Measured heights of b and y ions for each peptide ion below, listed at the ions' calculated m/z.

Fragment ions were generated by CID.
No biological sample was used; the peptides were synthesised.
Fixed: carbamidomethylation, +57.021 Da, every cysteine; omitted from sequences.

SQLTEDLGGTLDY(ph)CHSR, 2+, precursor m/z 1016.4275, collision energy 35
329.182	2	b3
399.210	3	y3
430.230	3	b4
559.272	15	b5
566.218	2	y8++
674.299	13	b6
679.782	3	y11++
787.383	10	b7
801.816	1	y13++
802.270	54	y5
844.405	9	b8
852.340	19	y14++
885.856	4	b15++
901.426	7	b9
908.882	15	y15++
917.297	47	y6
929.372	5	b16++
972.911	15	y16++
1002.474	8	b10
1030.381	21	y7
1115.558	5	b11
1131.429	20	y8
1188.450	37	y9
1230.585	9	b12
1245.472	100	y10
1358.556	49	y11
1473.615	38	b13
1602.625	5	y13
1703.673	10	y14
1770.704	5	b15
1816.757	2	y15
1857.736	3	b16

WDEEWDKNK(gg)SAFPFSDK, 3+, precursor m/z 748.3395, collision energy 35
262.140	3	y2
297.150	2	y5++
302.114	13	b2
349.172	5	y3
370.684	5	y6++
406.203	1	y7++
431.156	9	b3
495.204	3	b7++
496.240	8	y4
552.225	3	b8++
560.199	16	b4
570.788	22	y9++
593.293	85	y5
627.809	23	y10++
673.294	62	b9++
691.857	52	y11++
716.810	26	b10++
740.361	46	y6
752.329	9	b11++
811.398	56	y7
825.863	18	b12++
842.410	75	y13++
861.305	16	b6
874.389	7	b13++
898.430	100	y8
906.931	23	y14++
947.923	4	b14++
971.453	55	y15++
989.400	8	b7
991.439	8	b15++
1028.966	41	y16++
1048.953	14	b16++
1103.443	8	b8
1140.568	4	y9
1254.611	3	y10

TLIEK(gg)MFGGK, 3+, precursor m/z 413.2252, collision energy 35
204.134	2	y2
215.139	12	b2
261.156	6	y3
328.223	2	b3
350.205	2	b5++
391.205	5	y6++
408.224	3	y4
455.726	5	y7++
457.266	2	b4
489.260	2	b7++
512.268	100	y8++
539.265	3	y5
568.810	3	y9++
781.403	1	y6

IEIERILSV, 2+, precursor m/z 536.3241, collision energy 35
205.118	41	y2
243.134	35	b2
318.202	6	y3
356.218	5	b3
377.727	3	b6++
415.261	8	y7++
431.286	3	y4
434.269	10	b7++
477.785	29	b8++
485.261	4	b4
587.388	8	y5
641.362	6	b5
716.430	17	y6
754.446	19	b6
829.514	70	y7
867.530	100	b7
954.562	8	b8
958.557	4	y8